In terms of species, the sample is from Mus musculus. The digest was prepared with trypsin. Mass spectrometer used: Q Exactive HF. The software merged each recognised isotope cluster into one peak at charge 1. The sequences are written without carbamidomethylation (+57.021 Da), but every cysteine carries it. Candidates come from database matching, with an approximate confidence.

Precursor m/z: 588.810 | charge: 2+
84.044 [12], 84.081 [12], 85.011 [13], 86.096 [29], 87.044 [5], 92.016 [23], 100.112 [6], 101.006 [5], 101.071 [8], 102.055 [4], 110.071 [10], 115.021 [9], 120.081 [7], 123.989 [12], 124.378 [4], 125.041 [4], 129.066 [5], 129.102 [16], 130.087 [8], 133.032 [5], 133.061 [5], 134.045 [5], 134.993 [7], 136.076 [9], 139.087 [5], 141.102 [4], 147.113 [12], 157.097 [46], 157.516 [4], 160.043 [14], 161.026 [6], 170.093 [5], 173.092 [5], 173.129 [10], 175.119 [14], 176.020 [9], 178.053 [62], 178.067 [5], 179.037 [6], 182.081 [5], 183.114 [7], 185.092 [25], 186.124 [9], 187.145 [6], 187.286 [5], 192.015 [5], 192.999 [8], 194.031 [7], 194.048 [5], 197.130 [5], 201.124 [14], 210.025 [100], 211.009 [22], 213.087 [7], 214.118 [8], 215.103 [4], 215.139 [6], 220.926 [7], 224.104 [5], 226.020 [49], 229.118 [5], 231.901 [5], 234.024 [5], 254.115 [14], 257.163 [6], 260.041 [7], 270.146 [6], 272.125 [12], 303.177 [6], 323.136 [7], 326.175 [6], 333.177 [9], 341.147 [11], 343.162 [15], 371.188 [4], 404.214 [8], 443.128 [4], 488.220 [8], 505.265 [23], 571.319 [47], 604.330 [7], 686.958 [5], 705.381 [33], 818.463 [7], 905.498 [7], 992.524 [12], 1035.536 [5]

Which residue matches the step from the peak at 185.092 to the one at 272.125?
The interval measures 87.033 and matches serine (S), residue mass 87.032.

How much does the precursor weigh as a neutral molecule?
The value is 1175.605 Da, the product of (m/z − 1.00728) and 2.

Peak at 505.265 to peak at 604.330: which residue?
The residue mass of valine (V) is 99.068, which matches the gap of 99.065.

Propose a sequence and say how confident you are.
SPSSLTVTAGEK
Chance of being right: 0.99

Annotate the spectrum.
* 84.044 = immonium E-H2O
* 84.081 = immonium K-NH3
* 86.096 = immonium L/I
* 102.055 = immonium E
* 129.102 = y1-H2O
* 130.087 = y1-NH3
* 147.113 = y1
* 157.097 = a2
* 185.092 = b2
* 254.115 = b3-H2O
* 272.125 = b3
* 333.177 = y3
* 341.147 = b4-H2O
* 404.214 = y4
* 505.265 = y5
* 604.330 = y6
* 705.381 = y7
* 818.463 = y8
* 905.498 = y9
* 992.524 = y10

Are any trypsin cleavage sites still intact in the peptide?
Zero.

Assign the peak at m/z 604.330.
Ion: y6. m/z: 604.330. Corresponds to the last 6 residues (VTAGEK), charge 1+.

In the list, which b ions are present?
b2 and b3.

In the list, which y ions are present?
y1, y3, y4, y5, y6, y7, y8, y9 and y10.